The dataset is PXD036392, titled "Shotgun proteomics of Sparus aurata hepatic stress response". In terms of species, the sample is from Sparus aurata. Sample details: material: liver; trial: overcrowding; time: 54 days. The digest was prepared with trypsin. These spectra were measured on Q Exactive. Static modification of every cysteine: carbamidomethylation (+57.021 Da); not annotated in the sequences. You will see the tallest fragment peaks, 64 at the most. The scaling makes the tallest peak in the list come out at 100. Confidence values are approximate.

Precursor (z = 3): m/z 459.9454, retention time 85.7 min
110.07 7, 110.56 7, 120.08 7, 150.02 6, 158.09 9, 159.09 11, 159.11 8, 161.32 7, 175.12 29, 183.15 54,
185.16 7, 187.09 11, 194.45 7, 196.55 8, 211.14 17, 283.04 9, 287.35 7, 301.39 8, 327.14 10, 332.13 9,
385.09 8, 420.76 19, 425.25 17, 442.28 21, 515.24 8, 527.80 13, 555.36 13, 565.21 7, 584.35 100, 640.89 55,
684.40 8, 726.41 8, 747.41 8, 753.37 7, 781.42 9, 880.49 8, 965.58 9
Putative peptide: PLLVDRELPGLR
Estimated confidence: secure
Other possibilities: none
Calculated monoisotopic mass: 1376.8140 Da | Precursor error: +0.3 ppm | Intensity explained: 64% | Backbone bonds with an ion: 8 of 11 | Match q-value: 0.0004 | Protein match: N-myc downstream regulated 1a (NDRG1, A0A671YEM3) | Protein's organism: Sparus aurata
Fragment matches:
110.07 7 = unknown, 110.56 7 = unknown, 120.08 7 = unknown, 150.02 6 = unknown, 158.09 9 = y1-NH3+, 159.09 11 = unknown, 159.11 8 = unknown, 161.32 7 = unknown, 175.12 29 = y1+, 183.15 54 = a2+,
185.16 7 = unknown, 187.09 11 = unknown, 194.45 7 = unknown, 196.55 8 = unknown, 211.14 17 = b2+, 283.04 9 = unknown, 287.35 7 = unknown, 301.39 8 = unknown, 327.14 10 = unknown, 332.13 9 = unknown,
385.09 8 = unknown, 420.76 19 = y7++, 425.25 17 = y4-NH3+, 442.28 21 = y4+, 515.24 8 = unknown, 527.80 13 = y9++, 555.36 13 = y5+, 565.21 7 = unknown, 584.35 100 = y10++, 640.89 55 = y11++,
684.40 8 = y6+, 726.41 8 = unknown, 747.41 8 = unknown, 753.37 7 = unknown, 781.42 9 = unknown, 880.49 8 = unknown, 965.58 9 = unknown